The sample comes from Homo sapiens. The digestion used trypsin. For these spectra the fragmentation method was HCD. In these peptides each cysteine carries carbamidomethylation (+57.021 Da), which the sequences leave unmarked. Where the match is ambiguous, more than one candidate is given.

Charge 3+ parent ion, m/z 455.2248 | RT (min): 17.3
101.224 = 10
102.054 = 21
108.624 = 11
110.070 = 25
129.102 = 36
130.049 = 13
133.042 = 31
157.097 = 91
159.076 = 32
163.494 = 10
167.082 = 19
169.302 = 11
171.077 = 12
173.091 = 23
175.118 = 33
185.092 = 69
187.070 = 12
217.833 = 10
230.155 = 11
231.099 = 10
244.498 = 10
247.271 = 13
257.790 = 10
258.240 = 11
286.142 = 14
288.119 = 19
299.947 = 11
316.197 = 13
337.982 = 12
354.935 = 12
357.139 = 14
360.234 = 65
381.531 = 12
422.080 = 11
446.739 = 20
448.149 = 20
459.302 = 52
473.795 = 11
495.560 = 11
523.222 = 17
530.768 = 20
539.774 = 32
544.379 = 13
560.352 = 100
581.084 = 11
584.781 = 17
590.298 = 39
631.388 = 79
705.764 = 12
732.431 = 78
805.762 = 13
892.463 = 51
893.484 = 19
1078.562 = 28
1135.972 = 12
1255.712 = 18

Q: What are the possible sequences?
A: [Acetyl]-AATGECTATVGKR (99%)

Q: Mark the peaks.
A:
560.352 y5
157.097 a2
631.388 y6
732.431 y7
185.092 b2
360.234 y3
459.302 y4
892.463 y8
590.298 y11²⁺
175.118 y1
159.076 internal TG
539.774 y10²⁺
133.042 imm. C(cam)
173.091 internal AT
102.054 imm. E
446.739 y8²⁺
530.768 y10-H2O²⁺
448.149 internal TGEC
288.119 internal TGE
167.082 b2-H2O
286.142 b3
316.197 y6²⁺
187.070 internal GE
230.155 y4²⁺

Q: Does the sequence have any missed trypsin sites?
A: Missed cleavage count: 1; located after K12.

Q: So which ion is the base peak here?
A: The signal at m/z 560.352 is annotated y5: the last 5 residues (TVGKR), charge 1+.

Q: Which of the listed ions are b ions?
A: b2 and b3.